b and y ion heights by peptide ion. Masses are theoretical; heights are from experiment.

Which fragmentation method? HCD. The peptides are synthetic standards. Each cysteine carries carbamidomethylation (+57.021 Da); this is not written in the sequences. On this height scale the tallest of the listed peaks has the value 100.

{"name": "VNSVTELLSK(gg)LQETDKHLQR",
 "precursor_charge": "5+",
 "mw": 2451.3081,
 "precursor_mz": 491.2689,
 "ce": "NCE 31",
 "ions": [[175.119, 16, "y(1)"], [214.119, 19, "b(2)"], [277.164, 21, "y(4) 2+"], [301.151, 19, "b(3)"], [303.178, 14, "y(2)"], [341.211, 27, "y(5) 2+"], [416.262, 26, "y(3)"], [449.249, 20, "y(7) 2+"], [503.943, 10, "y(11) 3+"], [513.770, 30, "y(8) 2+"], [532.953, 66, "y(12) 3+"], [553.320, 46, "y(4)"], [570.648, 40, "y(13) 3+"], [577.799, 31, "y(9) 2+"], [608.343, 16, "y(14) 3+"], [630.309, 9, "b(6)"], [634.341, 93, "y(10) 2+"], [681.415, 16, "y(5)"], [685.039, 13, "y(16) 3+"], [755.410, 31, "y(11) 2+"], [796.442, 7, "y(6)"], [798.926, 100, "y(12) 2+"], [855.468, 41, "y(13) 2+"], [856.477, 17, "b(8)"], [897.490, 11, "y(7)"], [912.010, 22, "y(14) 2+"], [976.532, 7, "y(15) 2+"], [1026.533, 16, "y(8)"], [1027.055, 6, "y(16) 2+"], [1154.591, 10, "y(9)"]]}

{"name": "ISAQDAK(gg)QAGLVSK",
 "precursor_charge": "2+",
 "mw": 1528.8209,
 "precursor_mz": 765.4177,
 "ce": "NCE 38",
 "ions": [[147.113, 25, "y(1)"], [201.123, 27, "b(2)"], [234.145, 100, "y(2)"], [272.160, 3, "b(3)"], [333.213, 35, "y(3)"], [400.219, 3, "b(4)"], [446.297, 9, "y(4)"], [472.780, 3, "y(8) 2+"], [503.319, 40, "y(5)"], [508.298, 2, "y(9) 2+"], [515.246, 4, "b(5)"], [574.356, 49, "y(6)"], [586.283, 3, "b(6)"], [702.414, 26, "y(7)"], [828.421, 3, "b(7)"], [944.552, 17, "y(8)"], [956.480, 2, "b(8)"], [1015.589, 17, "y(9)"], [1084.538, 2, "b(10)"], [1130.616, 22, "y(10)"], [1258.675, 2, "y(11)"], [1329.712, 2, "y(12)"], [1416.744, 2, "y(13)"]]}

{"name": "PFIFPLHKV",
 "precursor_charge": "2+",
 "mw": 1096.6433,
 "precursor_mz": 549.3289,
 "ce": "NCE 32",
 "ions": [[245.128, 100, "b(2)"], [246.181, 18, "y(2)"], [358.213, 35, "b(3)"], [370.726, 1, "y(6) 2+"], [383.240, 30, "y(3)"], [426.742, 1, "b(7) 2+"], [490.789, 6, "b(8) 2+"], [496.324, 2, "y(4)"], [500.803, 2, "y(8) 2+"], [505.281, 6, "b(4)"], [593.377, 59, "y(5)"], [602.334, 3, "b(5)"], [715.418, 3, "b(6)"], [740.445, 51, "y(6)"], [852.477, 5, "b(7)"], [853.529, 42, "y(7)"], [1000.598, 30, "y(8)"]]}

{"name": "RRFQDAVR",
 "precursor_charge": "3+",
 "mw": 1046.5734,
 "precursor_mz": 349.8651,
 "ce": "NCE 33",
 "ions": [[157.108, 18, "b(2) 2+"], [175.119, 59, "y(1)"], [274.187, 26, "y(2)"], [294.672, 10, "b(4) 2+"], [345.224, 61, "y(3)"], [352.185, 100, "b(5) 2+"], [387.704, 26, "b(6) 2+"], [437.238, 8, "b(7) 2+"], [446.243, 14, "y(7) 2+"], [460.251, 39, "y(4)"], [588.310, 9, "y(5)"], [735.378, 12, "y(6)"]]}

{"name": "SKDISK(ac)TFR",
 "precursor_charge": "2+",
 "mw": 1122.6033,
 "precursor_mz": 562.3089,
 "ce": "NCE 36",
 "ions": [[175.119, 10, "y(1)"], [216.134, 20, "b(2)"], [322.187, 4, "y(2)"], [331.161, 19, "b(3)"], [423.235, 8, "y(3)"], [444.245, 3, "b(4)"], [518.793, 5, "y(8) 2+"], [593.341, 9, "y(4)"], [680.373, 52, "y(5)"], [793.457, 41, "y(6)"], [908.484, 100, "y(7)"]]}

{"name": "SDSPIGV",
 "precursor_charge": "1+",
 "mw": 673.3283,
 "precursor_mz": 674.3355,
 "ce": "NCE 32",
 "ions": [[118.086, 2, "y(1)"], [203.066, 11, "b(2)"], [288.192, 10, "y(3)"], [290.098, 23, "b(3)"], [385.245, 100, "y(4)"], [387.151, 44, "b(4)"], [472.277, 13, "y(5)"], [500.235, 19, "b(5)"], [557.257, 7, "b(6)"]]}